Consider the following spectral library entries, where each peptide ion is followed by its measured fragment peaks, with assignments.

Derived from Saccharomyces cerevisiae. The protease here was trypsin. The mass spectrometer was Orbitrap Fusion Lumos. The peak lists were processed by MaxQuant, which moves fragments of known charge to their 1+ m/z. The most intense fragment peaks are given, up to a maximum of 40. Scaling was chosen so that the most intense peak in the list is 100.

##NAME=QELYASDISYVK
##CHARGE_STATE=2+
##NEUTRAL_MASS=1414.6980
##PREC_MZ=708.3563
n|m/z|rel. int.|ion
1|187.144|11|
2|195.076|8|
3|207.113|6|
4|212.103|15|
5|213.087|10|
6|215.139|5|
7|230.113|22|a2
8|240.098|26|b2-H2O
9|241.082|15|b2-NH3
10|246.181|16|y2
11|249.160|9|
12|258.108|33|b2
13|260.197|15|
14|335.143|6|
15|353.182|15|b3-H2O
16|354.166|22|b3-NH3
17|371.193|24|b3
18|409.245|13|y3
19|489.235|7|
20|496.277|26|y4
21|516.246|6|b4-H2O
22|517.230|9|b4-NH3
23|609.361|23|y5
24|619.274|6|
25|637.283|6|
26|644.362|21|
27|690.408|14|
28|724.388|11|y6
29|789.342|15|b7-H2O
30|811.421|65|y7
31|882.458|100|y8
32|902.427|7|b8-H2O
33|971.447|15|
34|989.458|18|b9-H2O
35|1045.521|81|y9
36|1134.511|7|
37|1152.524|7|b10-H2O
38|1158.606|56|y10
39|1287.653|6|y11
40|1397.697|63|
END
Posterior probability: 99%

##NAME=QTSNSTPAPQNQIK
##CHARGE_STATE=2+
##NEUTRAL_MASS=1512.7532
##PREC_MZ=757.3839
n|m/z|rel. int.|ion
1|202.082|7|internal SN
2|212.103|4|b2-H2O
3|230.114|7|b2
4|247.924|5|
5|259.255|5|
6|291.161|4|
7|351.131|6|
8|452.958|5|
9|466.406|6|
10|468.217|7|internal PQNQ
11|483.184|9|
12|502.300|6|y4
13|545.684|6|
14|587.825|6|
15|656.915|6|
16|673.463|7|
17|727.412|43|y6
18|748.379|19|parent-H2O^2+
19|753.183|5|
20|798.445|7|y7
21|838.631|7|
22|895.501|100|y8
23|996.546|12|y9
24|1005.682|5|
25|1005.843|7|
26|1005.964|7|
27|1083.584|7|y10
28|1084.406|6|
29|1246.714|6|
30|1284.654|17|y12
31|1512.687|19|
END
Posterior probability: 99%

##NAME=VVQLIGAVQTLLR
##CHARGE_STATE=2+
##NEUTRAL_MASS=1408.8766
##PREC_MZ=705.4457
n|m/z|rel. int.|ion
1|187.108|5|
2|197.129|2|internal TL-H2O
3|199.144|8|b2
4|199.180|3|internal LI-CO
5|201.123|2|
6|214.155|5|internal QL-CO
7|215.139|2|internal TL
8|227.175|3|internal LI
9|228.135|7|internal VQ
10|242.150|7|internal QL
11|256.133|3|
12|288.204|2|y2
13|304.130|2|
14|312.156|2|
15|327.203|37|b3
16|341.219|6|internal VQL
17|355.235|4|internal QLI
18|361.149|2|
19|369.213|2|
20|412.291|2|a4
21|437.277|2|
22|440.288|14|b4
23|454.304|3|internal VQLI
24|456.317|2|
25|502.335|3|y4
26|563.486|2|
27|597.373|11|y11-H2O^2+
28|630.393|8|y5
29|659.352|2|
30|681.427|2|b7
31|723.376|3|
32|729.464|13|y6
33|800.501|11|y7
34|857.522|100|y8
35|970.606|58|y9
36|1003.017|2|
37|1083.689|33|y10
38|1194.726|3|y11-NH3
39|1210.593|2|
40|1211.748|9|y11
END
Posterior probability: 99%